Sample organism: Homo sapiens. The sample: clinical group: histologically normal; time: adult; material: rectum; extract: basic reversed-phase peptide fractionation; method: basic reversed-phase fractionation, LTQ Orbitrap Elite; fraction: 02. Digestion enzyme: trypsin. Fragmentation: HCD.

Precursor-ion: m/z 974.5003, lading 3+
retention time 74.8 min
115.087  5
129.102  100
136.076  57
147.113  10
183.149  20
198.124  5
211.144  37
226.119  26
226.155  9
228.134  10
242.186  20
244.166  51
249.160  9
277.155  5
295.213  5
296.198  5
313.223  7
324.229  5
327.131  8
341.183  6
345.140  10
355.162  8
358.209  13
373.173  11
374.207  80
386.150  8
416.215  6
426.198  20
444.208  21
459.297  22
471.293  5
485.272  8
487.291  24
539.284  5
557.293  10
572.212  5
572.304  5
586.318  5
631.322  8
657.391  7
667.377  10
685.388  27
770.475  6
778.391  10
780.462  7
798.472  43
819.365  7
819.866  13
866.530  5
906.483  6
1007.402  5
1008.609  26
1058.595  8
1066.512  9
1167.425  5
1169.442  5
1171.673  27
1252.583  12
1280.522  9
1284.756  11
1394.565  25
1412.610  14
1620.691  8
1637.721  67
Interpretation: LKAGDTVIPLYIPQC(cam)GEC(cam)KFC(cam)LNPK
Posterior probability: 99%
Could also be: none
Molecular formula: C130H209N33O37S3
Error: +4.8 ppm
Explained intensity: 83%
From protein: Alcohol dehydrogenase class-3 (ADH5, P11766)
Location: 83-107
Taxon: Homo sapiens
Peak annotations: y1-H2O (129.102) | imm Y (136.076) | y1 (147.113) | int. IP-CO (183.149) | int. PQ-CO (198.124) | int. IP (211.144) | int. PQ (226.119) | y2-H2O (226.155) | int. LN (228.134) | b2 (242.186) | y2 (244.166) | int. LY-CO (249.160) | int. LY (277.155) | b3-H2O (295.213) | b3-NH3 (296.198) | b3 (313.223) | int. IPL (324.229) | y3-NH3 (341.183) | int. AGDT (345.140) | y3 (358.209) | int. GDTV (373.173) | int. PLY (374.207) | int. PQC(cam) (386.150) | y4 (471.293) | b5 (485.272) | int. IPLY (487.291) | int. PQC(cam)GE (572.212) | b6 (586.318) | y5 (631.322) | a7 (657.391) | b7-H2O (667.377) | b7 (685.388) | a8 (770.475) | y6 (778.391) | b8-H2O (780.462) | b8 (798.472) | y13 2+ (819.365) | y13 2+ M+1 (819.866) | y7 (906.483) | b10 (1008.609) | y8 (1066.512) | b11 (1171.673) | y10 (1252.583) | b12 (1284.756) | y11 (1412.610) | y13-NH3 (1620.691) | y13 (1637.721)